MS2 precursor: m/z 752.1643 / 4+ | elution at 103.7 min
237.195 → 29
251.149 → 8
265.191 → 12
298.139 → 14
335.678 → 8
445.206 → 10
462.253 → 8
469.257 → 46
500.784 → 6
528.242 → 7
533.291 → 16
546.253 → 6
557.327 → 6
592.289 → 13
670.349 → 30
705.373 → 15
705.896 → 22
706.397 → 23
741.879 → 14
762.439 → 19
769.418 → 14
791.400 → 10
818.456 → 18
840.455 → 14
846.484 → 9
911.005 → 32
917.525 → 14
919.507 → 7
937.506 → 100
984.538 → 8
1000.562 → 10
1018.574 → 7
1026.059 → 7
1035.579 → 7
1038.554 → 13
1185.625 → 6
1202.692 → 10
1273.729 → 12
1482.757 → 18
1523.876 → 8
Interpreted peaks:
705.896,y13^2
706.397,y13^2 M+1
741.879,b15^2
762.439,y14^2
1482.757,b15
1523.876,y14
Top candidate: LGNINAK(+57.02)ASQAGQTALMLAVSHGRVDVVK
P(correct): 30%
Neutral mass: 3004.628 Da

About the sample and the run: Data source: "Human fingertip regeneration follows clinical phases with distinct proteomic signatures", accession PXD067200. The sample was taken from Homo sapiens. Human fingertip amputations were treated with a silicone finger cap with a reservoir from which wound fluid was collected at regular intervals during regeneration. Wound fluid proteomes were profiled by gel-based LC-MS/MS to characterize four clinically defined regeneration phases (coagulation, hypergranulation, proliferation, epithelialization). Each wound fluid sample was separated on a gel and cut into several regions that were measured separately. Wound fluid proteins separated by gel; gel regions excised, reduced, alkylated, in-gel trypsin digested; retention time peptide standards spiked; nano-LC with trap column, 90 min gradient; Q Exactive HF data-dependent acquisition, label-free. The sample: material: wound fluid; clinical group: fingertip amputation wound; treatment: silicone finger cap. The peptides result from digestion with trypsin. The data come from Q Exactive HF.